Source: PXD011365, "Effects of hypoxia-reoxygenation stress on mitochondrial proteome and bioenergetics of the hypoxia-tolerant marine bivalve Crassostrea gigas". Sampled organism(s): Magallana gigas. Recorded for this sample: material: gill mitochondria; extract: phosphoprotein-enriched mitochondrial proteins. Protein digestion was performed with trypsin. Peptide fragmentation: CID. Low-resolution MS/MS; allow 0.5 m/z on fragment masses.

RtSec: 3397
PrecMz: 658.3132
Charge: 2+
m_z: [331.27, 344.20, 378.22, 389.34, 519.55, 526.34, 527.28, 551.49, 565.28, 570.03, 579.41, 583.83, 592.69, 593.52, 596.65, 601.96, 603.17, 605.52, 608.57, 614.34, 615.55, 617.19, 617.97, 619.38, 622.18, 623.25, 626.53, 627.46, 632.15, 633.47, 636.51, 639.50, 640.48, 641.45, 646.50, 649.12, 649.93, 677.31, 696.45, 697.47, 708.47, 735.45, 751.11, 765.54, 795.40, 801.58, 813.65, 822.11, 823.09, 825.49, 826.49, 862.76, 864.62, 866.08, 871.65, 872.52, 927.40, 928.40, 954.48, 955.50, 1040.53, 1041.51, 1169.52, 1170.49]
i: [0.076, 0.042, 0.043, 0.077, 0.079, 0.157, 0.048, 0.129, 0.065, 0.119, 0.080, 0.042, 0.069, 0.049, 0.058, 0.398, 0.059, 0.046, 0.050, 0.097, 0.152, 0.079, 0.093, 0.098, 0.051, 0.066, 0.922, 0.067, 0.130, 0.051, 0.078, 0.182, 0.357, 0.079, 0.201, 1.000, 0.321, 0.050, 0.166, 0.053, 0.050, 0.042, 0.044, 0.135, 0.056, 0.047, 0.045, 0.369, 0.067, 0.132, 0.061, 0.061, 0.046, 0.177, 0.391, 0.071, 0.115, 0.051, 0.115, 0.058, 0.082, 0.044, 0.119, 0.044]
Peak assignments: b3-H2O = 344.20 | y3 = 389.34 | y4 = 526.34 | y4 isotope = 527.28 | y9 2+ = 551.49 | y10 2+ = 601.96 | y5 = 639.50 | parent-H2O 2+ = 649.12 | b6 = 677.31 | y6 = 696.45 | y6 isotope = 697.47 | y7 = 825.49 | y7 isotope = 826.49 | b8 = 927.40 | b8 isotope = 928.40 | y8 = 954.48 | y8 isotope = 955.50 | b9 = 1040.53 | b9 isotope = 1041.51 | b10 = 1169.52 | b10 isotope = 1170.49
Best candidate: [Acetyl]-ATM[Oxidation]EEGLHLEK
ID confidence: 99%
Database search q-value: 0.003; Protein: Protein lin-7 homolog (CGI_10020984, K1PTW4); Species: Magallana gigas; Precursor neutral mass: 1314.612 Da